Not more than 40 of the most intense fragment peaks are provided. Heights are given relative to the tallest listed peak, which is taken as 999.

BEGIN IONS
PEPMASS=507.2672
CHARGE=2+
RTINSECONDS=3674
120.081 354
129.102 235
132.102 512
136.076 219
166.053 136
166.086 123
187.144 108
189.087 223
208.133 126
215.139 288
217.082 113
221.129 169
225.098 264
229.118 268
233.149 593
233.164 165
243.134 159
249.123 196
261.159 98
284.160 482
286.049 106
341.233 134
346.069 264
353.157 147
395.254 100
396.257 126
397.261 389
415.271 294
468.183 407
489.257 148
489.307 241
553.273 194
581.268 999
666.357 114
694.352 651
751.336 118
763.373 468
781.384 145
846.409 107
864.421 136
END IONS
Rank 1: SHQDILSTI
Estimated confidence: confident, 99%
Chemical formula: C43H72N12O16; Theoretical neutral mass: 1012.5189 Da; Error: +0.9 ppm; Matched intensity: 53%; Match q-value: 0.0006
Ions assigned:
- y1, 132.102
- int ST, 189.087
- y2-H2O, 215.139
- b2, 225.098
- int DI, 229.118
- y2, 233.149
- b3, 353.157
- b4, 468.183
- a5, 553.273
- b5, 581.268
- a6, 666.357
- b6, 694.352
- b7-H2O, 763.373
- b7, 781.384
- b8-H2O, 864.421

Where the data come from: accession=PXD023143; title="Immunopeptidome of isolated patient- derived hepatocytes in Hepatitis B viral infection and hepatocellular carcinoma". Organism: Homo sapiens. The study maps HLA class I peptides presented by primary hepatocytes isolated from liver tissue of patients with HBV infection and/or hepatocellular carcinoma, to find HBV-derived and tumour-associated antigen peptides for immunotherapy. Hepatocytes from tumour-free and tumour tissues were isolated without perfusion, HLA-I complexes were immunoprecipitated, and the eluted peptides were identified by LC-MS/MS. Recorded for this sample: extract: HLA-I bound peptides (immunoprecipitation). The samples were not digested with a protease. Spectra were acquired by HCD fragmentation; the instrument was Orbitrap Fusion Lumos.